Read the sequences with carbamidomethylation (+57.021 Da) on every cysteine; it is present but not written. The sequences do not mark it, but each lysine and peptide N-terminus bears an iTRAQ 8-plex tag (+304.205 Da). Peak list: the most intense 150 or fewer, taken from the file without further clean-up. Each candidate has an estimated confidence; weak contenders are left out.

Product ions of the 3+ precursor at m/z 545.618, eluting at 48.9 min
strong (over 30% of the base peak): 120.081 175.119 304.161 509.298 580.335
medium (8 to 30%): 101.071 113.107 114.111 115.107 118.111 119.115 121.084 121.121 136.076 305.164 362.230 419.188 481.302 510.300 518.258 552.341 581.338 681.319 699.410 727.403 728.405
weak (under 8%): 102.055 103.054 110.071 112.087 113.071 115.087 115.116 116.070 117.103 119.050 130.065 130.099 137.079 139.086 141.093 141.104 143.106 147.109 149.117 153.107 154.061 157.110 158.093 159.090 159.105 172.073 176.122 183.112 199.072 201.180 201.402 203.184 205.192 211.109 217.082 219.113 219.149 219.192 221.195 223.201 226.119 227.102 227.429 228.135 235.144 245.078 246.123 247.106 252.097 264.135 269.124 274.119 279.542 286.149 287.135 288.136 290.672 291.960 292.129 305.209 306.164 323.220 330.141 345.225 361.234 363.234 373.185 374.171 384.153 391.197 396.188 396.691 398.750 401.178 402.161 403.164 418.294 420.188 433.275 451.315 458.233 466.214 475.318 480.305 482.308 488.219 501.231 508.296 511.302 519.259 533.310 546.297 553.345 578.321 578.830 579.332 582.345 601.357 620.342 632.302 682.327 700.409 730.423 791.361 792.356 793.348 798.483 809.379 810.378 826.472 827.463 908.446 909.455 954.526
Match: GFAFVQYVN[+0.9840]ER
Reliability: firm, 99%
Mods: deamidation on N9 | Chemical formula: C69[13C]7H111N18[15N]O21 | Calculated mass: 1633.8407 Da | Share of listed intensity explained: 73% | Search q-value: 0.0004 | Precursor neutral mass: 1633.832 Da | Residues whose order the peaks leave open: none
Interpreted peaks:
  175.12 y1
  304.16 y2
  419.19 y3
  518.26 y4
  681.32 y5
  809.38 y6
  908.45 y7
  362.23 b1
  509.30 b2
  580.34 b3
  727.40 b4
  826.47 b5
  954.53 b6
  157.11 y1-H2O
  158.09 y1-NH3
  286.15 y2-H2O
  287.14 y2-NH3
  401.18 y3-H2O
  402.16 y3-NH3
  501.23 y4-NH3
  791.36 y6-H2O
  792.36 y6-NH3
  396.19 y6-H2O^2+
  481.30 a2
  552.34 a3
  699.41 a4
  798.48 a5
  217.08 internal N[+0.9840]E-CO
  219.11 internal FA
  228.14 internal VQ
  245.08 internal N[+0.9840]E
  264.14 internal QY-CO
  292.13 internal QY
  391.20 internal VQY
  101.07 imm Q
  102.06 imm E
  112.09 imm R-NH3
  136.08 imm Y
  113.11 tag reporter
  114.11 tag reporter
  115.11 tag reporter
  115.12 tag reporter
  117.10 tag reporter
  118.11 tag reporter
  119.12 tag reporter
  121.12 tag reporter
  137.08 imm Y isotope
  176.12 y1 isotope
  288.14 y2-NH3 isotope
  305.16 y2 isotope
  363.23 b1 isotope
  396.69 y6-H2O^2+ isotope
  403.16 y3-NH3 isotope
  420.19 y3 isotope
  482.31 a2 isotope
  510.30 b2 isotope
  511.30 b2 2nd isotope
  519.26 y4 isotope
  553.35 a3 isotope
  581.34 b3 isotope
  582.35 b3 2nd isotope
  682.33 y5 isotope
  700.41 a4 isotope
  728.41 b4 isotope
  810.38 y6 isotope
  909.46 y7 isotope

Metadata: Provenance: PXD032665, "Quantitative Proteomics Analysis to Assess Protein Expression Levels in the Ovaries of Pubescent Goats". Sample: Capra hircus. The sample: strain: Anhui white goat; material: ovary; itraq mix: prepubertal and pubertal ovaries. Proteolytic enzyme: trypsin. MS instrument: Q Exactive HF.